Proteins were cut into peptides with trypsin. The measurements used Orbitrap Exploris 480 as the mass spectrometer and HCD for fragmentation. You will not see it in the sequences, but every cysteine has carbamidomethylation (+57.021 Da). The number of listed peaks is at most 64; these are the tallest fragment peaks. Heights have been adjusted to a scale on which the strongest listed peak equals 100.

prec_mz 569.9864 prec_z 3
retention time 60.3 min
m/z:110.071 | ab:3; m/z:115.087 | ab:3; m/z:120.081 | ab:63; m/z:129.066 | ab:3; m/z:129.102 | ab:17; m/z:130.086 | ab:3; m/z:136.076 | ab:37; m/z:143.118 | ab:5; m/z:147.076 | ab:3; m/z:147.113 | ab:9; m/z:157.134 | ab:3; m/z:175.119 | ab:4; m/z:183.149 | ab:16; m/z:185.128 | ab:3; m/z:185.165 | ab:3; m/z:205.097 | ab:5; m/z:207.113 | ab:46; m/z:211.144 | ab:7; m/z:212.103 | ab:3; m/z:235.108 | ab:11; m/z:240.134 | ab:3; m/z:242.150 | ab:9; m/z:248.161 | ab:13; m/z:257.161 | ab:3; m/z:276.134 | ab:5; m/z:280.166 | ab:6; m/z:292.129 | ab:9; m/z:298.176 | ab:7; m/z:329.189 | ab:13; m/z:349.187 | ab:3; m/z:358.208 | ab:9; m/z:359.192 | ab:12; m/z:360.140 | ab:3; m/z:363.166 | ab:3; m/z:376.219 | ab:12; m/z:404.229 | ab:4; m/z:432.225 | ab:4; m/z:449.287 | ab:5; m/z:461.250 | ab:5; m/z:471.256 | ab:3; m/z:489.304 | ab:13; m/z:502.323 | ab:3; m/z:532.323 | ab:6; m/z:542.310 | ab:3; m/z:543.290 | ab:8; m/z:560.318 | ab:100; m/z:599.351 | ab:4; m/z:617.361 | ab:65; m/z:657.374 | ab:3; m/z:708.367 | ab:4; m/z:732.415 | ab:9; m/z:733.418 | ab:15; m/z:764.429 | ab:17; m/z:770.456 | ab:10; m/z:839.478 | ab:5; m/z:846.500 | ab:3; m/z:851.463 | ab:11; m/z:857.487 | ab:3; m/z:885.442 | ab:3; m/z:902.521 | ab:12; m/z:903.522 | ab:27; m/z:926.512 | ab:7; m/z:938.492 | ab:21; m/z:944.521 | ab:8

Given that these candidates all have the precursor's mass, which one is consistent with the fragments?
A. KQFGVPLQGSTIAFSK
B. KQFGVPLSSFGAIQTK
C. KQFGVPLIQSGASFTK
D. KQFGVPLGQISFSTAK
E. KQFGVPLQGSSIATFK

Answer: B
Matching b and y ions: 9 for A, 17 for B, 10 for C, 9 for D and 9 for E.

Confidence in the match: 99%
Identified fragments:
560.318 b5
617.361 y6
120.081 b2-H2O^2
207.113 int. SF-CO
938.492 y9
129.102 y1-H2O
764.429 y7
183.149 int. PL-CO
329.189 b6^2
489.304 y4
248.161 y2
359.192 y3-NH3
376.219 y3
235.108 int. SF
851.463 y8
770.456 b7
242.150 int. IQ
147.113 y1
292.129 int. SFG
358.208 y3-H2O
944.521 b9
543.290 b5-NH3
926.512 b9-H2O
211.144 int. PL
298.176 int. PLS
280.166 int. PLS-H2O
532.323 a5
276.134 int. QF
205.097 int. FG
461.250 b4
839.478 b8-H2O
432.225 int. QFGV
599.351 y6-H2O
404.229 b3
185.128 int. AI
257.161 b2
130.086 y1-NH3
857.487 b8
157.134 int. AI-CO
240.134 b2-NH3
542.310 b5-H2O
363.166 int. SFGA
129.066 int. GA
657.374 b6